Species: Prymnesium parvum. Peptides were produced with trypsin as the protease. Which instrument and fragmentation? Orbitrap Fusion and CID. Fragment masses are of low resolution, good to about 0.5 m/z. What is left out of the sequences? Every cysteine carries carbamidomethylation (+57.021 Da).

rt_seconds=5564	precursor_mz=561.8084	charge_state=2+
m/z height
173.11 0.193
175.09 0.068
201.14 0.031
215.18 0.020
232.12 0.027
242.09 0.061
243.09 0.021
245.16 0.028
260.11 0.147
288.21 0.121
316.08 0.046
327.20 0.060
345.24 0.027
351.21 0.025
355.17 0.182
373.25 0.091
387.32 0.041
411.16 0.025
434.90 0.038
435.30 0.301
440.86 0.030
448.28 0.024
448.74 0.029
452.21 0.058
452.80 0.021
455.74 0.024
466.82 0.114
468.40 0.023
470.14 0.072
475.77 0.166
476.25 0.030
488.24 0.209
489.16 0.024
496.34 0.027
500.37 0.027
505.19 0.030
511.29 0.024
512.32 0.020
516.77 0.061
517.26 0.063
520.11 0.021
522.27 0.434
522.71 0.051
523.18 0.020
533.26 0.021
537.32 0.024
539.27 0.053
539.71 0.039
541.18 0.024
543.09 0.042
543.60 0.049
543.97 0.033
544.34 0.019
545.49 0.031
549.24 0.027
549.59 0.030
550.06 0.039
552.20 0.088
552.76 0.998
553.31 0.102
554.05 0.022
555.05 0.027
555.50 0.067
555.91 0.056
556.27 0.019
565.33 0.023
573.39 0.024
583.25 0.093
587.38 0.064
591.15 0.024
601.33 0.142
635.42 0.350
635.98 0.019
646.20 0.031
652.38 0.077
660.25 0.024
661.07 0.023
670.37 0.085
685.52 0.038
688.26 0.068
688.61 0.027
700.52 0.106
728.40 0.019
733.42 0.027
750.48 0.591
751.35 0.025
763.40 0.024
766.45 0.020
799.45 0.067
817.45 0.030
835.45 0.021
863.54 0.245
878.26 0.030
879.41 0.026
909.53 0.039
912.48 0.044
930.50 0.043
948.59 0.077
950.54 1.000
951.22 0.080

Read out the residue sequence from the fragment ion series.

Precursor record: m/z 561.8084 | charge 2+ | neutral mass 1121.602 Da.

Take water plus a proton (19.018) as the start and read the y series from the C-terminus:
y1 175.09: +156.07 = R
y2 288.21: +113.12 = L/I
y3 435.30: +147.09 = F
y4 522.27: +86.97 = S
y5 635.42: +113.15 = L/I
y6 750.48: +115.06 = D
y7 863.54: +113.06 = L/I
y8 950.54: +87.00 = S
The whole peptide (MH+) lies 172.07 above the last y ion, matching possibly A + T, or D + G (order not shown)

Stepping through the b ions from the N-terminus, beginning from a proton (1.007):
b2 173.11: +172.10 = possibly A + T, or D + G (order not shown)
b3 260.11: +87.00 = S
b4 373.25: +113.14 = L/I
b5 488.24: +114.99 = D
b6 601.33: +113.09 = L/I
b8 835.45: +234.12 = possibly A + Y, or F + S, or H + P, or M(+15.99) + S (order not shown)
b9 948.59: +113.14 = L/I
How far from the last b ion to MH+ minus water? 156.01 = R

The steps fix <172.10>SLDLSFLR, where a mass stands for residues that they leave open. Any L could be I.

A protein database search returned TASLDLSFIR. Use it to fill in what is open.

TA accounts for the 172.10 gap (calc. 172.085).
Its calculated mass is 1121.608 Da, and the precursor gives 1121.602.

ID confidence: near certain, 99%
Assignments: b2 at 173.11 | y1 at 175.09 | a3 at 232.12 | b3-H2O at 242.09 | b3 at 260.11 | y2 at 288.21 | a4 at 345.24 | b4-H2O at 355.17 | b4 at 373.25 | y3 at 435.30 | y8-H2O++ at 466.82 | y8++ at 475.77 | b5 at 488.24 | b5 isotope at 489.16 | y4 at 522.27 | prec-H2O++ at 552.76 | b6-H2O at 583.25 | b6 at 601.33 | y5 at 635.42 | b7-H2O at 670.37 | y6-NH3 at 733.42 | y6 at 750.48 | y6 isotope at 751.35 | b8-H2O at 817.45 | b8 at 835.45 | y7 at 863.54 | b9-H2O at 930.50 | b9 at 948.59 | y8 at 950.54